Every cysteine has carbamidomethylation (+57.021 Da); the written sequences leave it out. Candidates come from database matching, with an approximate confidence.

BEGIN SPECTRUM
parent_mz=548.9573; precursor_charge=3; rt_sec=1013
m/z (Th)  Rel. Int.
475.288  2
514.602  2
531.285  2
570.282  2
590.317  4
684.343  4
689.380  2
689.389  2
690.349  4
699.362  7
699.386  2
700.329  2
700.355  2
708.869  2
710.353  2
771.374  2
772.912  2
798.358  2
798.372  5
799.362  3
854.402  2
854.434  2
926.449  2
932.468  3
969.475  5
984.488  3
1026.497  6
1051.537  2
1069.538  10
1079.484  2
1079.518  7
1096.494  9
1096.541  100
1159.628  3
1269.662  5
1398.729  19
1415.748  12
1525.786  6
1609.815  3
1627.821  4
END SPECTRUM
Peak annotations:
- y4+, 475.288
- y5+, 590.317
- y6+, 689.380
- y8+, 932.468
- y10+, 1159.628
- y12-NH3+, 1398.729
- y12+, 1415.748
- y13-H2O+, 1525.786
Possible identities:
* TQQQVKDQVDAEKK (0.90)
Formula: C68H117N21O26 | Calculated monoisotopic mass: 1643.8479 Da | Explained intensity: 20% | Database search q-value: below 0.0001 | Taxon: Chryseobacterium nematophagum | Residues whose order the peaks leave open: T1-Q2, V5-K6, D7-Q8, A11-K14

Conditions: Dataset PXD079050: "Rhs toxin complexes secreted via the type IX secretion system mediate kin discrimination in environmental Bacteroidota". The sample originates from Chryseobacterium nematophagum. Sample details: material: culture supernatant (secreted proteins); time: overnight culture; extract: TCA precipitation. Digest: trypsin. Instrument of acquisition: timsTOF HT.